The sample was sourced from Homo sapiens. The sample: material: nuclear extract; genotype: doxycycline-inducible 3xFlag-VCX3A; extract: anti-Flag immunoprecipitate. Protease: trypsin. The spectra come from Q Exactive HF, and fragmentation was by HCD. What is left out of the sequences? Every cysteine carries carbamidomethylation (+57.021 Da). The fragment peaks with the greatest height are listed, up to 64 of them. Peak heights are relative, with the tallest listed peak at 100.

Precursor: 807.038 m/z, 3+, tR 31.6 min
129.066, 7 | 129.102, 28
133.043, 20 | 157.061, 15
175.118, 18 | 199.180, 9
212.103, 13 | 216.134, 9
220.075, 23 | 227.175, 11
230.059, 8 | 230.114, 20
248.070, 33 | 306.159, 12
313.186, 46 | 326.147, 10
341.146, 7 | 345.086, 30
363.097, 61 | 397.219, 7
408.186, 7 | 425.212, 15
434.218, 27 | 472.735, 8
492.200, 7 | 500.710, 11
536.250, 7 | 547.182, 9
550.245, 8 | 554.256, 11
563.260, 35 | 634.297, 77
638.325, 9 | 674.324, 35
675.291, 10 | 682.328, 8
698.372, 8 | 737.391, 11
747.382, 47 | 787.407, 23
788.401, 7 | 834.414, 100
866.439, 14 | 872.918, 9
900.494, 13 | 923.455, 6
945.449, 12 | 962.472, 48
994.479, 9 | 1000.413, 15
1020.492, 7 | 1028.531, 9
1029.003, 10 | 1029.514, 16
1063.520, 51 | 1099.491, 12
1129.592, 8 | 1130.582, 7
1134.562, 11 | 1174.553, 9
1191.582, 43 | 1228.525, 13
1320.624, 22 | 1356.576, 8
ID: CSDPSKPGGNVEGATQSLAEQMR (high, 99%)
Elemental formula: C96H159N31O38S2 | Cleavages seen: 17 of 22 | Source protein: Sequestosome-1 (SQSTM1, Q13501)
Ions assigned: y1 at 175.118; y2 at 306.159; y3 at 434.218; y4 at 563.260; y5 at 634.297; y6 at 747.382; y7 at 834.414; y8 at 962.472; y9 at 1063.520; y10 at 1134.562; y11 at 1191.582; y12 at 1320.624; y17^2 at 872.918; y20^2 at 1029.003; b2 at 248.070; b3 at 363.097; b5 at 547.182; b10 at 1000.413; b10^2 at 500.710; b11 at 1099.491; b11^2 at 550.245; b12 at 1228.525; b14 at 1356.576; y8-17 at 945.449; y8-18^2 at 472.735; y11-17 at 1174.553; y20-17^2 at 1020.492; b2-18 at 230.059; b3-18 at 345.086; b10-17^2 at 492.200; a1 at 133.043; a2 at 220.075; int GA at 129.066; int PGG at 212.103; int SK at 216.134; int TQ at 230.114; int PSK at 313.186; int PGGN at 326.147; int PGGNV at 425.212; int PGGNVE at 554.256